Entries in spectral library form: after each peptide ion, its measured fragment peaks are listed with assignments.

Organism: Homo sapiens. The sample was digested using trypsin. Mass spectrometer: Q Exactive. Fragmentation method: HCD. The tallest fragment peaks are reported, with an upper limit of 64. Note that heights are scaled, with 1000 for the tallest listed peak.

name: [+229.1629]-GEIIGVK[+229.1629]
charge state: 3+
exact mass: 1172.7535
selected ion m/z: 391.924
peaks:
149.023   764
167.034   39
230.170   154 (cleaved tag)
248.180   27
259.197   19 (a1+)
287.191   77 (b1+)
375.271   20
376.275   625 (y1+)
388.239   261 (a2+)
415.229   42
416.233   1000 (b2+)
475.343   92 (y2+)
500.320   10
501.323   285 (a3+)
528.314   11
529.318   542 (b3+)
531.361   18
532.365   474 (y3+)
614.404   24 (a4+)
642.399   60 (b4+)
699.423   90 (b5+)
Assignment confidence: 0.99

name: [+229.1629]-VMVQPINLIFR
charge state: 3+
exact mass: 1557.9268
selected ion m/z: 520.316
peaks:
120.081   39 (imm F)
149.045   17
158.093   37 (y1-NH3+)
167.056   40
175.120   160 (y1+)
181.098   16
183.114   30
183.150   221 (int. PI-CO)
190.098   51
200.140   121 (int. VQ-CO)
211.145   57 (int. PI)
228.135   160 (int. VQ)
230.171   158 (cleaved tag)
230.644   17
233.166   30 (int. IF-CO)
261.160   18 (int. IF)
280.178   20
299.062   108
301.245   131 (a1+)
305.162   106 (y2-NH3+)
322.189   78 (y2+)
324.193   10
325.188   173 (int. VQP)
328.236   27
328.255   16
329.240   477 (b1+)
341.219   94 (int. INL)
344.977   26
345.978   28
372.282   30
410.277   47
416.036   18
418.246   42 (y3-NH3+)
432.285   66 (a2+)
435.273   91 (y3+)
438.272   87 (int. VQPI)
459.274   38
460.280   1000 (b2+)
531.355   142 (a3+)
548.357   83 (y4+)
551.357   19 (int. PINLI)
558.342   31
559.349   568 (b3+)
576.375   151
645.374   54 (y5-NH3+)
659.413   56 (a4+)
662.400   452 (y5+)
670.381   27 (b4-NH3+)
673.369   36
687.408   331 (b4+)
775.485   82 (y6+)
855.511   31 (y7-NH3+)
872.538   310 (y7+)
Assignment confidence: 0.99

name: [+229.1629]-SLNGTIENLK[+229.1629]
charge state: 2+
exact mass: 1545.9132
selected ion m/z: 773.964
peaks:
120.081   34
136.076   62
141.102   31
169.097   30
173.149   56
175.119   203
175.156   32
176.159   53
188.159   121
209.104   38
215.139   53
230.170   1000 (cleaved tag)
248.181   447
264.648   30
272.172   30
280.141   32
283.140   42
289.207   131 (a1+)
315.258   30
317.202   270 (b1+)
343.254   53
376.275   509 (y1+)
390.301   30
392.437   32
402.292   74 (a2+)
412.275   42 (b2-H2O+)
430.286   110 (b2+)
450.257   68
450.758   115
456.339   55
466.277   48
489.357   119 (y2+)
516.336   35 (a3+)
543.369   39
544.329   66 (b3+)
601.352   53 (b4+)
603.401   206 (y3+)
674.405   174 (a5+)
684.386   60 (b5-H2O+)
702.399   149 (b5+)
732.446   154 (y4+)
762.450   35
764.960   70 (p-H2O++)
765.453   176 (p-NH3++)
787.441   151
815.481   58 (b6+)
845.531   45 (y5+)
944.528   136 (b7+)
956.528   43
958.018   38
958.685   39
1003.596   43 (y7+)
1044.496   37
1058.565   166 (b8+)
1117.643   60 (y8+)
1189.657   45
1223.156   39
1230.760   39
1372.777   162
1388.804   153
1389.797   248
1392.812   134
1527.376   43
1573.277   45
Assignment confidence: 0.99

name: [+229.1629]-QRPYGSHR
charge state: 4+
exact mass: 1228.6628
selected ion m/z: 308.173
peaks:
136.076   499 (imm Y)
140.082   53
156.077   57
156.592   362 (y2++)
157.108   45 (y1-H2O+)
158.092   152 (y1-NH3+)
173.149   35
175.119   1000 (y1+)
178.628   194
179.093   43
214.648   40
225.098   64 (int. SH)
228.660   51
230.170   376 (cleaved tag)
233.128   207
243.671   140
247.197   134
248.181   78
249.154   39 (b2-NH3++)
249.671   79
257.668   313 (b2++)
259.910   37
261.889   56
268.140   49
277.142   45
286.153   35
293.050   152
293.411   36
294.167   67 (y2-H2O+)
295.151   71 (y2-NH3+)
295.167   39
297.682   148 (b3-NH3++)
305.704   40
306.195   314 (b3++)
306.210   40
310.372   37
311.060   234
311.195   38
312.178   394 (y2+)
313.208   59
326.911   42
330.234   52 (a1+)
344.204   40
358.229   312 (b1+)
365.717   37
373.729   361
375.255   298
381.199   136 (y3-H2O+)
387.727   77 (b4++)
389.229   36
390.422   37
399.209   79 (y3+)
402.240   306
416.237   190 (b5++)
445.755   187
456.232   237 (y4+)
472.309   47
493.720   38
497.304   356 (b2-NH3+)
515.335   42
531.795   41
619.295   136 (y5+)
909.045   42
1013.695   39
Assignment confidence: 0.99

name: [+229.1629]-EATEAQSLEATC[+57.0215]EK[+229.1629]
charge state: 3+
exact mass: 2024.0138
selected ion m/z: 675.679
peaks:
133.043   46 (imm C(cam))
153.066   36
155.081   60 (int. AT-H2O)
171.076   74
173.092   35 (int. AT)
173.128   141 (int. SL-CO)
181.061   38
183.076   45
183.149   57
198.087   138
199.071   45
200.103   98 (int. AQ)
201.123   97 (int. SL)
230.170   380 (cleaved tag)
243.133   81 (int. LE)
248.180   34
252.098   43
262.085   49 (int. TC[+57.0215])
266.150   34
269.124   64
284.124   37
321.668   76
330.166   38 (int. SLE)
330.673   33
331.217   36 (a1+)
333.177   44 (y3++)
359.213   108 (b1+)
366.192   153
376.276   572 (y1+)
430.250   128 (b2+)
450.733   35
455.727   39
464.732   341
473.737   133
487.271   37
487.308   99 (y2-H2O+)
505.318   491 (y2+)
513.288   93 (b3-H2O+)
531.297   239 (b3+)
555.288   64
612.310   123
616.313   35
632.346   102 (a4+)
642.329   71 (b4-H2O+)
660.340   1000 (b4+)
665.349   468 (y3+)
703.382   63 (a5+)
713.371   42 (b5-H2O+)
725.395   36
731.377   624 (b5+)
748.403   100
766.396   368 (y4+)
819.424   69 (y5-H2O+)
831.440   78 (a6+)
837.434   272 (y5+)
859.436   307 (b6+)
879.470   39
928.457   438 (b7-H2O+)
946.468   276 (b7+)
966.474   160 (y6+)
992.516   103
1041.538   41 (b8-H2O+)
1059.555   39 (b8+)
1188.597   56 (b9+)
Assignment confidence: 0.99

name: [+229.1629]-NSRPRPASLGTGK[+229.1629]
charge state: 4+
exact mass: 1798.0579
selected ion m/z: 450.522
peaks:
159.076   34 (int. AS)
175.119   73
230.170   482 (cleaved tag)
237.134   63
248.181   262
257.070   89
287.181   113 (y4-H2O++)
294.177   171 (b3++)
327.536   93
344.213   88 (b1+)
356.547   381
359.875   95
362.025   57
365.879   178 (b8+++)
376.276   422 (y1+)
394.241   244
399.743   90
402.219   31
412.240   245 (b5-NH3++)
422.582   79 (b10+++)
433.297   1000 (y2+)
439.515   56
446.020   169 (p-H2O++++)
446.270   98 (p-NH3++++)
446.931   73
474.238   99
481.608   55
482.288   146
496.285   197 (b7-NH3++)
517.297   32
518.298   75
524.795   60
525.305   30
525.805   374
530.796   254
533.309   63
534.321   31
534.345   180 (y3+)
539.310   219 (b8-H2O++)
539.801   431 (b8-NH3++)
541.981   34
542.311   60
542.984   54
547.985   120
548.315   229 (b8++)
570.319   56 (b3-NH3+)
573.355   94 (y4-H2O+)
582.346   170
590.859   115
591.367   431 (y4+)
596.346   85 (b9-NH3++)
602.858   30
606.870   51 (y10++)
607.369   60 (y10++ isotope)
610.856   56
619.369   54
624.855   173 (b10-NH3++)
633.366   71 (b10++)
669.895   55
703.896   30 (b12-NH3++)
704.452   31 (y5+)
712.900   71
720.916   31
806.447   61
Assignment confidence: 0.99